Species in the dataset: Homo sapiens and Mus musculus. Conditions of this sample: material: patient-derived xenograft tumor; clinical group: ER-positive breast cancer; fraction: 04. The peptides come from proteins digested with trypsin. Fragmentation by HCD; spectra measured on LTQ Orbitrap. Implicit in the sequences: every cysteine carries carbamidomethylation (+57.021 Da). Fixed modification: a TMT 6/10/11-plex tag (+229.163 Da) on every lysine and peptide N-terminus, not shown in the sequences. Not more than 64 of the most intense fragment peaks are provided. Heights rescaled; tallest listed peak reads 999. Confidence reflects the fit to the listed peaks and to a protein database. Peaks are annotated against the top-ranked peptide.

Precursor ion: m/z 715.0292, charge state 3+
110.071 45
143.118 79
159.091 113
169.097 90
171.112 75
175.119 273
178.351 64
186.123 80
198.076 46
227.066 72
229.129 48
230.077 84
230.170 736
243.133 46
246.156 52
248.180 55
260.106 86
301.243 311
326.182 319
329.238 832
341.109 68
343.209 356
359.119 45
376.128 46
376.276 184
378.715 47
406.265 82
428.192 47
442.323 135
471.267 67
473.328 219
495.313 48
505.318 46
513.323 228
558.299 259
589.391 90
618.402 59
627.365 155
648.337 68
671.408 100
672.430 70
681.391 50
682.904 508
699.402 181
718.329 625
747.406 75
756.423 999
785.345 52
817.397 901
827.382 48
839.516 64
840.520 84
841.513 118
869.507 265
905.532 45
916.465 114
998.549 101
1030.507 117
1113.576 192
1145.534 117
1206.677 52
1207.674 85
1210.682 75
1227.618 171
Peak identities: 143.12 int(GL-CO) | 159.09 imm W | 169.10 int(PA) | 171.11 int(GL) | 175.12 y1 | 229.13 y2-NH3 | 230.08 int(DN) | 230.17 tag ion | 243.13 int(LE) | 246.16 y2 | 260.11 int(VC) | 301.24 a1 | 326.18 y3-NH3 | 329.24 b1 | 341.11 int(EDN-H2O) | 343.21 y3 | 359.12 int(EDN) | 376.13 int(CSQ) | 428.19 int(PSWG) | 471.27 y4 | 495.31 b3-H2O | 513.32 b3 | 558.30 y5 | 671.41 a4 | 681.39 b4-H2O | 699.40 b4 | 718.33 y6 | 756.42 b5 | 817.40 y7 | 841.51 a6 | 869.51 b6 | 916.47 y8 | 998.55 b7 | 1030.51 y9 | 1113.58 b8 | 1145.53 y10 | 1227.62 b9
Possible sequences:
1. VPSWGLEDNVVCSQPAR: near certain
Modified residues: only the fixed ones
Error: -3.4 ppm
Cleavages seen: 15 of 16
Source protein: Tax1-binding protein 1 (TAX1BP1, Q86VP1)
Species: Homo sapiens
Observed mass: 2142.066 Da
Stretches of unproven order: P2-S3